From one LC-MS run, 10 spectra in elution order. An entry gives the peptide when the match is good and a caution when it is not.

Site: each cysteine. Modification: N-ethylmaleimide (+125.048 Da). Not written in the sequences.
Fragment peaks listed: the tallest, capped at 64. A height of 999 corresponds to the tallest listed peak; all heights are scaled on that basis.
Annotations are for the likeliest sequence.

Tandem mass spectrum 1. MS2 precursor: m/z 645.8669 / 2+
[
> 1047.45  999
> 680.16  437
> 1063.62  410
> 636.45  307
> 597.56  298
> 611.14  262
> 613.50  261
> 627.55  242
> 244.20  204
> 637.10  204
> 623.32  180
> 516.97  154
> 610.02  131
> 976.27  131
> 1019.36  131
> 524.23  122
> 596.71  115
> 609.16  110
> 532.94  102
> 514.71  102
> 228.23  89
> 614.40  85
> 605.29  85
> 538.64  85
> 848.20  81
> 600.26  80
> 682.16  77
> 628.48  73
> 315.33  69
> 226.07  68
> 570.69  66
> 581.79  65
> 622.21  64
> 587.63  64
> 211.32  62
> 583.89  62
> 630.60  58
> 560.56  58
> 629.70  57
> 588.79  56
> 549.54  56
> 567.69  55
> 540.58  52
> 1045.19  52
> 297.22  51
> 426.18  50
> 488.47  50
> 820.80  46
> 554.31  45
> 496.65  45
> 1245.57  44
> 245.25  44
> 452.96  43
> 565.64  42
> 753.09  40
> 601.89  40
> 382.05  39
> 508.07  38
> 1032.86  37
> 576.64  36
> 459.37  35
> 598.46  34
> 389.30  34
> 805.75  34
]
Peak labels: 244.20 = y2, 611.14 = y6, 682.16 = y7, 1063.62 = y12, 228.23 = b2, 609.16 = b7, 680.16 = b8, 848.20 = b10, 976.27 = b11, 1047.45 = b12, 524.23 = b12++, 226.07 = y2-H2O, 426.18 = y4-NH3, 636.45 = prec-H2O++
Top candidate: ARPAAAAAPAQAPK
Probability correct: 0.99
Observed mass: 1289.719 Da

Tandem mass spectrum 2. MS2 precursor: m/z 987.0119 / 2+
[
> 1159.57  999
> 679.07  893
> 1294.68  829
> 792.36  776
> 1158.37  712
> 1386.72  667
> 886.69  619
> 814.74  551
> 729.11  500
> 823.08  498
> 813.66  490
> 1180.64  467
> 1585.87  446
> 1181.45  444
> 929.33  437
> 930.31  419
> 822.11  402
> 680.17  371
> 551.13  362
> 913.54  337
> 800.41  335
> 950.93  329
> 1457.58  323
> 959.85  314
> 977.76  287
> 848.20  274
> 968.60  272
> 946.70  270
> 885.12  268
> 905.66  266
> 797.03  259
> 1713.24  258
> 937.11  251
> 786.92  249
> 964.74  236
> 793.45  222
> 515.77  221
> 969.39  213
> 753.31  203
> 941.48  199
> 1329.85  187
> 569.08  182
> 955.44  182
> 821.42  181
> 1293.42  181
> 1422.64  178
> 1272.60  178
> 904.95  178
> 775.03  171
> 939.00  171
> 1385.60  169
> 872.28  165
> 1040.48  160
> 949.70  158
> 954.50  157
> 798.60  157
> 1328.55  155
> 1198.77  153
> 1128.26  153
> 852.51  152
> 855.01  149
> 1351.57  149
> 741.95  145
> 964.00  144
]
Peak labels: 551.13 = y4, 679.07 = y6, 792.36 = y7, 929.33 = y8, 1158.37 = y10, 1328.55 = y12, 1385.60 = y13, 729.11 = y14++, 1585.87 = y15, 822.11 = y16++, 886.69 = y17++, 937.11 = y18++, 1180.64 = b12, 1293.42 = b13, 913.54 = b18++, 1040.48 = y9-NH3, 569.08 = b6-H2O, 680.17 = y6 iso1
Top candidate: VTEGEAGGITQHIGAYQIK isolated at M+1
Probability correct: 0.95
Also possible: VTEGEAGGITQ(+0.98)HIGAYQIK 0.05
The 1 Da shift has two readings: isotope or deamidation.
Observed mass: 1972.009 Da (M+1 peak)

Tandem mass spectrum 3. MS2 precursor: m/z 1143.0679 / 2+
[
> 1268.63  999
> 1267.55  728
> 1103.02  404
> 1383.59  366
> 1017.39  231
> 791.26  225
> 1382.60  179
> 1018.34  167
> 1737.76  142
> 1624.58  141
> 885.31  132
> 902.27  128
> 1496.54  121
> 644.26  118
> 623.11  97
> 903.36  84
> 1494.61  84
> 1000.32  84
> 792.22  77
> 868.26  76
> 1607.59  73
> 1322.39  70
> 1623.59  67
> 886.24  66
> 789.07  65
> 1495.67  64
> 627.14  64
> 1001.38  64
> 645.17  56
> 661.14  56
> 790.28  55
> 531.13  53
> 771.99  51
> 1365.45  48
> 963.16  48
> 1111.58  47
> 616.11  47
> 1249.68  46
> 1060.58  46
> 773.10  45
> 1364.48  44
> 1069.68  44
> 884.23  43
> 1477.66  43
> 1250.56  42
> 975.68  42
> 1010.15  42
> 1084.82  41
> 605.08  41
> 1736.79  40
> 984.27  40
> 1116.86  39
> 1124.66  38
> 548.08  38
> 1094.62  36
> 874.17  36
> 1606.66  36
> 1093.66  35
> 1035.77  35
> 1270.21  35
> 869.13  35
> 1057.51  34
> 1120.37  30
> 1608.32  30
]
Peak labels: 623.11 = y5, 791.26 = y7, 1267.55 = y11, 1382.60 = y12, 1623.59 = y14, 1736.79 = y15, 548.08 = b5, 661.14 = b6, 789.07 = b7, 902.27 = b8, 1017.39 = b9, 605.08 = y5-H2O, 1365.45 = y12-NH3, 1477.66 = y13-H2O, 1606.66 = y14-NH3, 531.13 = b5-NH3, 644.26 = b6-NH3, 884.23 = b8-H2O, 885.31 = b8-NH3, 1000.32 = b9-NH3, 874.17 = a8, 645.17 = b6-NH3 iso1, 792.22 = y7 iso1, 886.24 = b8-NH3 iso1, 903.36 = b8 iso1, 1001.38 = b9-NH3 iso1, 1018.34 = b9 iso1
Top candidate: GNYNVIQIDPSYEPAPLEHK isolated at M+1
Probability correct: 0.90
Also possible: GNYNVIQ(+0.98)IDPSYEPAPLEHK 0.10
The 1 Da shift has two readings: isotope or deamidation.
Observed mass: 2284.121 Da (M+1 peak)

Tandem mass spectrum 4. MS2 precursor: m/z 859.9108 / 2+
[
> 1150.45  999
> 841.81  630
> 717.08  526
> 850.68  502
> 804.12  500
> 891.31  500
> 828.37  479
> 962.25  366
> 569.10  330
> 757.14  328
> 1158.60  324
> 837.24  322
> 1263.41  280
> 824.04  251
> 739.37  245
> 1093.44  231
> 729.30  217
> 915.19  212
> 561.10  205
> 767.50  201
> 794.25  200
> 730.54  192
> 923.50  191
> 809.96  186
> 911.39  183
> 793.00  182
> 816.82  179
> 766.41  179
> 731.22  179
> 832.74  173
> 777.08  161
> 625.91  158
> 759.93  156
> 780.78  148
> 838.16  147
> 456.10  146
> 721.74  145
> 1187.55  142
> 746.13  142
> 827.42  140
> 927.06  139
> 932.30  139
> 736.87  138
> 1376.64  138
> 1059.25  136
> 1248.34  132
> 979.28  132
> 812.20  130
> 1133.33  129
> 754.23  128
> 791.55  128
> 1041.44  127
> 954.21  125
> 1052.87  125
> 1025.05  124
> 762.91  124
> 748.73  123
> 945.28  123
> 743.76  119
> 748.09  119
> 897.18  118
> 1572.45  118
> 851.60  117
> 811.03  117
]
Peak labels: 561.10 = y5, 717.08 = y7, 804.12 = y8, 891.31 = y9, 962.25 = y10, 1093.44 = y11, 1150.45 = y12, 1263.41 = y13, 1376.64 = y14, 456.10 = b5, 569.10 = b6, 757.14 = b8, 828.37 = b9, 915.19 = b10, 1059.25 = b12, 1158.60 = b13, 945.28 = y10-NH3, 1133.33 = y12-NH3, 739.37 = b8-H2O, 897.18 = b10-H2O, 1041.44 = b12-H2O, 729.30 = a8 or y15-H2O++, 850.68 = prec-H2O++
Top candidate: AGDVLIGMASSGVHSNGF
Probability correct: 0.99
Observed mass: 1717.807 Da

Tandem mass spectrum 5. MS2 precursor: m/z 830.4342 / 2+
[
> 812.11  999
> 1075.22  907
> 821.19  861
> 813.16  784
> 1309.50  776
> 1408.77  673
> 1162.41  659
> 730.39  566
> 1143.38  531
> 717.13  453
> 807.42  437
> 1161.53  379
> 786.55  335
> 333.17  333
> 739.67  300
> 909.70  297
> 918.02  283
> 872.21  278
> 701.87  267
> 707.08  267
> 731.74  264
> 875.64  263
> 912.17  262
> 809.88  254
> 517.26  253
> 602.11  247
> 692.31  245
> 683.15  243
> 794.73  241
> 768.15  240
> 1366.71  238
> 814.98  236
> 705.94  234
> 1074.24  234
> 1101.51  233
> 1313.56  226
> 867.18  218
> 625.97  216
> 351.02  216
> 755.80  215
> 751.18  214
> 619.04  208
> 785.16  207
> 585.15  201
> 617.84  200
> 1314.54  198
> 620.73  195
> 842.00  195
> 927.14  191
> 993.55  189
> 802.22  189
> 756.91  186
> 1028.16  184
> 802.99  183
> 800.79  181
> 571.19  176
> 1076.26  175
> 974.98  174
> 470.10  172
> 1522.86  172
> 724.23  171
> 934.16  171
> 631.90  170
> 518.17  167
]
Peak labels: 517.26 = y5, 1161.53 = y11, 351.02 = b3, 585.15 = b5, 333.17 = b3-H2O, 821.19 = prec-H2O++
Top candidate: HNVFSPTMIDGIISK isolated at M+1
Probability correct: 0.50
Observed mass: 1658.854 Da (M+1 peak)

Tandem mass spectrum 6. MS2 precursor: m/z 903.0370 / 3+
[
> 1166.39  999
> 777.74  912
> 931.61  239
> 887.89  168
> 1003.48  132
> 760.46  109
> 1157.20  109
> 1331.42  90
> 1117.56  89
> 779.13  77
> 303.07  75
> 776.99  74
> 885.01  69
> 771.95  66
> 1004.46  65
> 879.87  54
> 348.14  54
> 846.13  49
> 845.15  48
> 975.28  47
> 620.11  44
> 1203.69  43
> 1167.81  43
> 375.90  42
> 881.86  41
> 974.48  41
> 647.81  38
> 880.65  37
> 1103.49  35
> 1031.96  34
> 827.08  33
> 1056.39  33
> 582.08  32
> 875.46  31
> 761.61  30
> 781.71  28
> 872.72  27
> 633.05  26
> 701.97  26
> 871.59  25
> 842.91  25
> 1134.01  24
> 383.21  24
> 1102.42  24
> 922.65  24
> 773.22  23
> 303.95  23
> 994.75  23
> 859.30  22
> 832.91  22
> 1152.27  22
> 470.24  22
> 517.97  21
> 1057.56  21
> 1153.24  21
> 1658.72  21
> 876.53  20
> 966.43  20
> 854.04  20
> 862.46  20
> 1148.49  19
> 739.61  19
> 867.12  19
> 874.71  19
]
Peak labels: 620.11 = y5, 582.08 = y10++, 647.81 = y11++, 760.46 = y13++, 931.61 = y16++, 1003.48 = y18++, 1117.56 = y19++, 1166.39 = y20++, 777.74 = y20+++, 375.90 = b2, 845.15 = b6, 827.08 = b6-H2O, 1157.20 = y20-H2O++ or y20-NH3++
Top candidate: CFPCGSGGCPQMGHYADRYPGK isolated at M+1
Probability correct: 0.99
Observed mass: 2706.089 Da (M+1 peak)

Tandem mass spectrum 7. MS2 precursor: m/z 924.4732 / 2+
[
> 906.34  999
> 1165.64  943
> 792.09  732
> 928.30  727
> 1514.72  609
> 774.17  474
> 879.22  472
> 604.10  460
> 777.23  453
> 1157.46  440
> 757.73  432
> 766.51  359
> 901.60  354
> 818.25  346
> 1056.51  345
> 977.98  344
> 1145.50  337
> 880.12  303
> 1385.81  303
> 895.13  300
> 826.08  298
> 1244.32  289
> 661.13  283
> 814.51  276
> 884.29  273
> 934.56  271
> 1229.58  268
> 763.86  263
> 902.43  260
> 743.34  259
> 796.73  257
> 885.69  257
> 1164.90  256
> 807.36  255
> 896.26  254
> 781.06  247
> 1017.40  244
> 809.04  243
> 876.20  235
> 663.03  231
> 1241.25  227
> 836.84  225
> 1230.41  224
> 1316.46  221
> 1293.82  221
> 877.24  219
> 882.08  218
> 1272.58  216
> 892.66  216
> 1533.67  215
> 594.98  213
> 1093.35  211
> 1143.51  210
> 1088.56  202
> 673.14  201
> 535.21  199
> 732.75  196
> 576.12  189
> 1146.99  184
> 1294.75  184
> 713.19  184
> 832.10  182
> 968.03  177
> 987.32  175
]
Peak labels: 663.03 = y5, 928.30 = y8, 1056.51 = y9, 1143.51 = y10, 1244.32 = y11, 818.25 = y14++, 604.10 = b5, 792.09 = b7, 1017.40 = b9, 1385.81 = b13, 1514.72 = b14, 774.17 = b7-H2O, 576.12 = a5
Top candidate: IVYDITSKPPATVEWQ(+0.98)
Probability correct: 0.99
Observed mass: 1846.932 Da

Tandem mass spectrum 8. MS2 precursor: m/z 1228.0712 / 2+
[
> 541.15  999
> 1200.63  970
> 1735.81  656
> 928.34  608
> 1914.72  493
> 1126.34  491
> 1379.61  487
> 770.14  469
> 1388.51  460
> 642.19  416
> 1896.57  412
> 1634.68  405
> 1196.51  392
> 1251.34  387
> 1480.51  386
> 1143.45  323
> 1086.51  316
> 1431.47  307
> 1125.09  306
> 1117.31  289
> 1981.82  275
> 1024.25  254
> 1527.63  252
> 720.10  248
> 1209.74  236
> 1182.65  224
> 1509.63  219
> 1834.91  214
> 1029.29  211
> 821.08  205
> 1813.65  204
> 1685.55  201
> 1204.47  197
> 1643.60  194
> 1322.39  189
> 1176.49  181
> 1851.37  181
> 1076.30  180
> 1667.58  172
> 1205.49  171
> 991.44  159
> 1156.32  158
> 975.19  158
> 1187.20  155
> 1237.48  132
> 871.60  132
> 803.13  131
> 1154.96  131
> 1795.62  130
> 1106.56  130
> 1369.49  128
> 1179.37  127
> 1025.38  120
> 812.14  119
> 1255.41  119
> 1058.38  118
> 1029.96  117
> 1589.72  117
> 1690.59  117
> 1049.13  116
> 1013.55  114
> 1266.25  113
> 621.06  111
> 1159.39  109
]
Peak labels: 541.15 = y5, 642.19 = y6, 770.14 = y8, 928.34 = y10, 1029.29 = y11, 1086.51 = y12, 1143.45 = y13, 1200.63 = y14, 621.06 = b6, 720.10 = b7, 821.08 = b8, 1049.13 = b9, 803.13 = b8-H2O
Top candidate: GADMVFVTCGM(+15.99)GGGTGTGATPVVAR isolated at M+2
Probability correct: 0.85
Also possible: GADM(+15.99)VFVTCGMGGGTGTGATPVVAR isolated at M+2 0.10
The site of the modification is ambiguous.
Observed mass: 2454.128 Da (M+2 peak)

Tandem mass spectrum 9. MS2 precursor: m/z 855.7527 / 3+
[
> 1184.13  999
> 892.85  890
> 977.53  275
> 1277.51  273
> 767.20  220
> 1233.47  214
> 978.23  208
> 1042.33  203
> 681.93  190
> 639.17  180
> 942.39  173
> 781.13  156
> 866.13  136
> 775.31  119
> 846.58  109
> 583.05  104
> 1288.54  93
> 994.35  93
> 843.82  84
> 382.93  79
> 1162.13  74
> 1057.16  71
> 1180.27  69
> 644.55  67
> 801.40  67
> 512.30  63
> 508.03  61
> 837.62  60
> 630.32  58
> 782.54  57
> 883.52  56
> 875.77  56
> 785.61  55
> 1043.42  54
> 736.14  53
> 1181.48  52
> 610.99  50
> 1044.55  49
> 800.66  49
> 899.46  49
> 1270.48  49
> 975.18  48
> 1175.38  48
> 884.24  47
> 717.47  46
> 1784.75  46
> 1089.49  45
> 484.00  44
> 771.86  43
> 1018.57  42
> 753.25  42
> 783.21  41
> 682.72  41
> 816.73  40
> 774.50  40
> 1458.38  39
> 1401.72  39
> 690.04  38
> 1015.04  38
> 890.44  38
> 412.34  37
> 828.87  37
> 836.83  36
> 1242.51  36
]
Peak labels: 767.20 = y6, 866.13 = y7, 994.35 = y8, 1180.27 = y9, 1277.51 = y10, 639.17 = y10++, 1784.75 = y14, 892.85 = y14++, 942.39 = y15++, 978.23 = y16++, 1042.33 = y17++, 1184.13 = y20++, 1233.47 = y21++, 610.99 = b6, 681.93 = b7, 781.13 = b8, 508.03 = b10++, 1288.54 = b12, 644.55 = b12++, 1270.48 = b12-H2O, 583.05 = a6
Top candidate: VVN(-17.03)GEEAVPHSWPWQVSLQYEK
Probability correct: 0.70
Observed mass: 2564.236 Da

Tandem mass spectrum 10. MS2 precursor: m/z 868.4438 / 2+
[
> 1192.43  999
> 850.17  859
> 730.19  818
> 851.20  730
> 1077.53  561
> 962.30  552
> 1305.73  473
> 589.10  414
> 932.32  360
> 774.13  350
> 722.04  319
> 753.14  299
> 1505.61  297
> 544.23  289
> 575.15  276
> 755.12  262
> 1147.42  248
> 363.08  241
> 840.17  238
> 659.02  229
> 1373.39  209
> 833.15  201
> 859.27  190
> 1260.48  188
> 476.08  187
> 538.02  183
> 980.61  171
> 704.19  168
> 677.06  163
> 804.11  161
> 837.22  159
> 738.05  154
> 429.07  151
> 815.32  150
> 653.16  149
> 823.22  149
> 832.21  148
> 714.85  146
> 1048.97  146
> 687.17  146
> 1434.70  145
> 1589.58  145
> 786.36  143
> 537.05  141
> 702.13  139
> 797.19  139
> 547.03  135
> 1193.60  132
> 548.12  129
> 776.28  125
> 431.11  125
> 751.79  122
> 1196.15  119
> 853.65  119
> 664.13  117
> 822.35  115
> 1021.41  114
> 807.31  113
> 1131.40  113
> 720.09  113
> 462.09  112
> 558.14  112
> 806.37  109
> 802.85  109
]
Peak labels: 363.08 = y3, 476.08 = y4, 589.10 = y5, 702.13 = y6, 962.30 = y8, 1077.53 = y9, 1192.43 = y10, 1305.73 = y11, 653.16 = y11++, 1434.70 = y12, 1505.61 = y13, 753.14 = y13++, 802.85 = y14++, 431.11 = b4, 544.23 = b5, 659.02 = b6, 774.13 = b7, 1147.42 = b10, 1260.48 = b11, 1373.39 = b12, 1589.58 = b14, 859.27 = prec-H2O++, 1193.60 = y10 iso1
Top candidate: MVAELDN(+0.98)PYILITDK
Probability correct: 0.99
Observed mass: 1734.873 Da

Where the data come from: Digestion protease: trypsin. The mass spectrometer used was Orbitrap Fusion Lumos, with CID as the fragmentation method. Fragment m/z values are accurate only to about 0.5.